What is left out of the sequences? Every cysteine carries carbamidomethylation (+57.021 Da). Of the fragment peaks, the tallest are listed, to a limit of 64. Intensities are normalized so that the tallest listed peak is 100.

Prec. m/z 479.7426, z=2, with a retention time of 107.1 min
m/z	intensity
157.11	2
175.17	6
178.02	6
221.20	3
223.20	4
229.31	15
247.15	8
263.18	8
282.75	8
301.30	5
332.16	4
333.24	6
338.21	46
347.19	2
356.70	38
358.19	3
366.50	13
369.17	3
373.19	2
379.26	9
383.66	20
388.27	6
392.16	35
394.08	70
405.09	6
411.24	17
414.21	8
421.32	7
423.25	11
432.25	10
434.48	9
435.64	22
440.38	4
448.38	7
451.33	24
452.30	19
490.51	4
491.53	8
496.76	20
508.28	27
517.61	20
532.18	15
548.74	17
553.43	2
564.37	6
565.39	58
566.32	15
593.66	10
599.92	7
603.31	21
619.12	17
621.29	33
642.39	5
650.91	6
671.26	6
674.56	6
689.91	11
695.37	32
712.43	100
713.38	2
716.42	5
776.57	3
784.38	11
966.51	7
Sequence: (+27.99)-FAFNLYR
How sure: 0.90
Modified residues: formylation on the N-terminus; Formula: C47H63N11O11; Theoretical neutral mass: 957.4709 Da; Mass error: -0.2 ppm; Intensity explained: 56%; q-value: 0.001
Assigned peaks:
712.43,y5
394.08,b3
565.39,y4
338.21,y2
356.70,y5²⁺
392.16,y6²⁺
621.29,b5
695.37,y5-NH3
508.28,b4
451.33,y3
603.31,b5-H2O
566.32,y4 isotope
784.38,b6
247.15,b2
175.17,y1
157.11,y1-H2O
713.38,y5 isotope

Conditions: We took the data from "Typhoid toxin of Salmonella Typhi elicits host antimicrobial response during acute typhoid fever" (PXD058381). Biological source: Homo sapiens. Peptides were generated by digestion with trypsin. MS2 spectra: CID, acquired on LTQ Orbitrap Elite. MS2 resolution: low (0.5 m/z tolerance).